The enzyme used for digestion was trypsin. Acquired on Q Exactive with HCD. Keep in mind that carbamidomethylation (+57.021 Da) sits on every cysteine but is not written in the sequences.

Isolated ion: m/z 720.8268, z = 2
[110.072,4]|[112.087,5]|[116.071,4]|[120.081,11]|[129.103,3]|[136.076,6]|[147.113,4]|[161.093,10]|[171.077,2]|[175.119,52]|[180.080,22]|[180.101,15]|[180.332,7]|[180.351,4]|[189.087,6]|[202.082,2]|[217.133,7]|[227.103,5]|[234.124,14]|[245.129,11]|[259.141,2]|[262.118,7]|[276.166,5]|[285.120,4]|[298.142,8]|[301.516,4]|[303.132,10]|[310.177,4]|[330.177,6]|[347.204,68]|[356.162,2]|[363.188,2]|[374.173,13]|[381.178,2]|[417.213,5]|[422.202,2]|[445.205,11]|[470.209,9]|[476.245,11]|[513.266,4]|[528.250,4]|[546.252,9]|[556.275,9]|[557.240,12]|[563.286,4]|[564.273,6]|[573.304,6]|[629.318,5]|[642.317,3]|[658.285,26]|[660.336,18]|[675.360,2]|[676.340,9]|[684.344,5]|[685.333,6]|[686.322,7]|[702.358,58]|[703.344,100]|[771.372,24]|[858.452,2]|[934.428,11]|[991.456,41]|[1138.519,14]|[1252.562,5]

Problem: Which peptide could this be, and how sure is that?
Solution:
  TSNFGYITSCYK, 99%

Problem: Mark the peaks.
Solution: 147.113 (y(1)); 310.177 (y(2)); 470.209 (y(3)); 557.240 (y(4)); 658.285 (y(5)); 771.372 (y(6)); 934.428 (y(7)); 991.456 (y(8)); 1138.519 (y(9)); 1252.562 (y(10)); 189.087 (b(2)); 303.132 (b(3)); 129.103 (y(1)-H2O); 171.077 (b(2)-H2O); 285.120 (b(3)-H2O); 161.093 (a(2)); 120.081 (imm. F); 136.076 (imm. Y)